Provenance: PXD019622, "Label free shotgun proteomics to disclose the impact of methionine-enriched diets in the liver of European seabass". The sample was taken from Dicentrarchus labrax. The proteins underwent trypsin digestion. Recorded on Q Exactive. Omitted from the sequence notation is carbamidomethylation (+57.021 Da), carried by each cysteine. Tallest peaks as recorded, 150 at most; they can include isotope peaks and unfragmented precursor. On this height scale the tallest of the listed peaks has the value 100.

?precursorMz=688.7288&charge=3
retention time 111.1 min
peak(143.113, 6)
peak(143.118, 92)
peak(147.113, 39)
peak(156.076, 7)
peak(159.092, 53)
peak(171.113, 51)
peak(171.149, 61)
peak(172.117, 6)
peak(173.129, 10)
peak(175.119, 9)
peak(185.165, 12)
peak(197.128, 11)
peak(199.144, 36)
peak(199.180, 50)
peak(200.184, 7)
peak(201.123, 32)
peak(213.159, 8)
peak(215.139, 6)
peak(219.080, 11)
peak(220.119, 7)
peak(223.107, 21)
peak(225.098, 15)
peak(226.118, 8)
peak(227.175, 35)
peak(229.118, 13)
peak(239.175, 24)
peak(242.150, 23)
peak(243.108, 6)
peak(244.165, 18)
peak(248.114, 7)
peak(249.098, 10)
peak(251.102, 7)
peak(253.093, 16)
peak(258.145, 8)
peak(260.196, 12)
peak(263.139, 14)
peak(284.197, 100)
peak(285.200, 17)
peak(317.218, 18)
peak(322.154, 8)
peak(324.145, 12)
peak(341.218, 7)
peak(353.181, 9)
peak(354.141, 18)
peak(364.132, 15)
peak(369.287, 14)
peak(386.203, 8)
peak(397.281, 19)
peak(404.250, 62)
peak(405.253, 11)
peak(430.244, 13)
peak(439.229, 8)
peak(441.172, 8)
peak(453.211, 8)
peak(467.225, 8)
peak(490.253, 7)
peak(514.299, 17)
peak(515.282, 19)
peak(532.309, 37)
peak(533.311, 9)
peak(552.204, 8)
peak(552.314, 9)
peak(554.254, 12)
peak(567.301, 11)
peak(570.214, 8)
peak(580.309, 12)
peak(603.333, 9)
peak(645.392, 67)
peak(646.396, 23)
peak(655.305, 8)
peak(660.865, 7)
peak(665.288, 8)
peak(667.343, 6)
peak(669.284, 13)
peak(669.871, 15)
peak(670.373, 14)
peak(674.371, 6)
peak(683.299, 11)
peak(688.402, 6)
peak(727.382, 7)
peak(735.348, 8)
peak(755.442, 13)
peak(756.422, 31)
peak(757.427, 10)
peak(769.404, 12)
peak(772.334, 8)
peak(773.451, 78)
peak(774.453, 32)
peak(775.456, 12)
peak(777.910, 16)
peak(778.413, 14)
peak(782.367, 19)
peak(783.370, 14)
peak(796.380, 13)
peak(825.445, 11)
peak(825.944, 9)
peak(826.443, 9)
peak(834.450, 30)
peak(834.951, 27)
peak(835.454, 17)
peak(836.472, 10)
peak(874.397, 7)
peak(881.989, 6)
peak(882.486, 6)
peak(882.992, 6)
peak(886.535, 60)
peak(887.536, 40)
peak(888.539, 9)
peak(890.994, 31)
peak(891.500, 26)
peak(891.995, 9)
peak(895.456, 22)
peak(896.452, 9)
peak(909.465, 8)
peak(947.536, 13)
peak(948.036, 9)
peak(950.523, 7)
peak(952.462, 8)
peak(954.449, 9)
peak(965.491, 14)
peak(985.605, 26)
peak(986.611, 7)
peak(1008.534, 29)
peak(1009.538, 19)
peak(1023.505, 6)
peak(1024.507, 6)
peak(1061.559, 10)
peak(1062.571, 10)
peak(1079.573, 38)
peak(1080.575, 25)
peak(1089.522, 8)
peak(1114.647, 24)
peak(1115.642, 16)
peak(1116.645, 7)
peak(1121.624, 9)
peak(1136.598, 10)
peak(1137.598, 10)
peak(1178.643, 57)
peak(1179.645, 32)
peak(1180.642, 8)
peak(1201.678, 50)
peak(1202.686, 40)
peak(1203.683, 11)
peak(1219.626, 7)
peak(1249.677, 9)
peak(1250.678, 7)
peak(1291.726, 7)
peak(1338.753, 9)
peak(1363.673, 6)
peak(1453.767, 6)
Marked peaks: y1 +K at 147.113, y2 +L at 260.196, y3 +G at 317.218, y4 +S at 404.250, y5 +Q at 532.309, y6 +L at 645.392, y7 +Q at 773.451, y8 +I at 886.535, y9 +V at 985.605, y10 +E at 1114.647, y11 +S at 1201.678, y12^2 +H at 669.871, y13 +D at 1453.767, y13^2 at 727.382, y14^2 +T at 777.910, y15^2 +L at 834.450, y16^2 +L at 890.994, y17^2 +I at 947.536, b2 +GL at 171.113, b3 +I at 284.197, b4 +L at 397.281, b9 at 950.523, b10 +E at 1079.573, b11 +V at 1178.643, b12 +I at 1291.726, y5-H2O at 514.299, y5-NH3 at 515.282, y5-NH3^2 at 258.145, y7-H2O at 755.442, y7-NH3 at 756.422, y12-H2O^2 at 660.865, y14-NH3^2 at 769.404, y15-H2O^2 at 825.445, y16-H2O^2 at 881.989, b10-H2O at 1061.559, a2 at 143.118, a4 at 369.287, VI-CO internal at 185.165, LT-H2O internal at 197.128, LI-CO internal at 199.180, EV-CO internal at 201.123, VI internal at 213.159, LT internal at 215.139, HS internal at 225.098, LI internal at 227.175, EV internal at 229.118, IQ internal at 242.150, DH internal at 253.093, VIQ internal at 341.218, TDH internal at 354.141, LQSG internal at 386.203, TDHS internal at 441.172, HSEV internal at 453.211, LTDH internal at 467.225, b2 iso1 at 172.117, LI-CO internal iso1 at 200.184, b3 iso1 at 285.200, y4 iso1 at 405.253, y5 iso1 at 533.311, y6 iso1 at 646.396, y12^2 iso1 at 670.373, y7-NH3 iso1 at 757.427, y7 iso1 at 774.453, y7 iso2 at 775.456, y14^2 iso1 at 778.413, y15-H2O^2 iso1 at 825.944, y15-H2O^2 iso2 at 826.443, y15^2 iso1 at 834.951, y15^2 iso2 at 835.454, y16-H2O^2 iso1 at 882.486, y16-H2O^2 iso2 at 882.992, y8 iso1 at 887.536, y8 iso2 at 888.539, y16^2 iso1 at 891.500, y16^2 iso2 at 891.995, y17^2 iso1 at 948.036, y9 iso1 at 986.611, b10-H2O iso1 at 1062.571, b10 iso1 at 1080.575, y10 iso1 at 1115.642, y10 iso2 at 1116.645, b11 iso1 at 1179.645, b11 iso2 at 1180.642, y11 iso1 at 1202.686, y11 iso2 at 1203.683
Assignment: GLILLTDHSEVIQLQSGLK
Match probability: 99%
Modifications: none
Chemical formula: C92H158N24O29
Error: +0.9 ppm
Intensity explained: 70%
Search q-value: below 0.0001
Source protein: Vitellogenin domain-containing protein (mttp, A0A8C4DHA7)
Position in protein: 751-769
Protein's organism: Dicentrarchus labrax
Observed mass: 2063.165 Da